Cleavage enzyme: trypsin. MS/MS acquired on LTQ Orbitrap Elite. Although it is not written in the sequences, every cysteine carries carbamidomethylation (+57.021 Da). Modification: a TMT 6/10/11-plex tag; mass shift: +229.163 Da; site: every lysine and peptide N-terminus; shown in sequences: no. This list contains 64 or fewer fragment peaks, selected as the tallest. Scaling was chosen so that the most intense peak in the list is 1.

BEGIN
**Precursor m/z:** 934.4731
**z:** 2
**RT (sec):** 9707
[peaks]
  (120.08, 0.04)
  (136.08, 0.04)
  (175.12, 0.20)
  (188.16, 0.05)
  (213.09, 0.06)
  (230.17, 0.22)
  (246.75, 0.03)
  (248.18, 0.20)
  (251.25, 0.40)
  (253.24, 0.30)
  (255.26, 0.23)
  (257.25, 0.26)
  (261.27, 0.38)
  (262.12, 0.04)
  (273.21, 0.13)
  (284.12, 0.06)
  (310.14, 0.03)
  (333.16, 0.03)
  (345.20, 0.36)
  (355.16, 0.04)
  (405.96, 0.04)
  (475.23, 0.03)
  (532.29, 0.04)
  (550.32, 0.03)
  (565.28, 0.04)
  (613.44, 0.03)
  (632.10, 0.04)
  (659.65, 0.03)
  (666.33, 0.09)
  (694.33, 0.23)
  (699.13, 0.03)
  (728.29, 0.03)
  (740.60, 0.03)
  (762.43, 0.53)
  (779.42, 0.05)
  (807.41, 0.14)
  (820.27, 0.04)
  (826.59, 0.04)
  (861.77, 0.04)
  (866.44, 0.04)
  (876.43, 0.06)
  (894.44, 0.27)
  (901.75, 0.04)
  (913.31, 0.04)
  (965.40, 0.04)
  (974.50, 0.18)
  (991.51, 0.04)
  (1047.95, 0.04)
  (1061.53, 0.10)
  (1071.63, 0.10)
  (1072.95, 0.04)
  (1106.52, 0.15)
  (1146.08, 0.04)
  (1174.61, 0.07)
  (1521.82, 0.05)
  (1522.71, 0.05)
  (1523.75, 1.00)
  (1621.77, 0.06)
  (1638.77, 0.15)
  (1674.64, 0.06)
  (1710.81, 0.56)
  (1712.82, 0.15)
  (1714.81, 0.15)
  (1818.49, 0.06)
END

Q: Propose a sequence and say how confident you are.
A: N[Deamidated]GYELSPDAAANFIR (confidence 99%)

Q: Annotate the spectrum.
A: 120.08 is F immonium, 136.08 is Y immonium, 175.12 is y1, 213.09 is PD internal, 230.17 is intact tag, 262.12 is NF internal, 284.12 is PDA internal, 333.16 is ANF internal, 345.20 is b1, 355.16 is PDAA internal, 532.29 is y4-NH3, 565.28 is b3, 666.33 is a4, 694.33 is b4, 762.43 is y7, 779.42 is a5, 807.41 is b5, 866.44 is a6, 876.43 is b6-H2O, 894.44 is b6, 974.50 is y9, 991.51 is b7, 1061.53 is y10, 1106.52 is b8, 1174.61 is y11, 1523.75 is y14

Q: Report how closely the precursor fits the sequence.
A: Theoretical m/z 934.4730; mass error +0.1 ppm.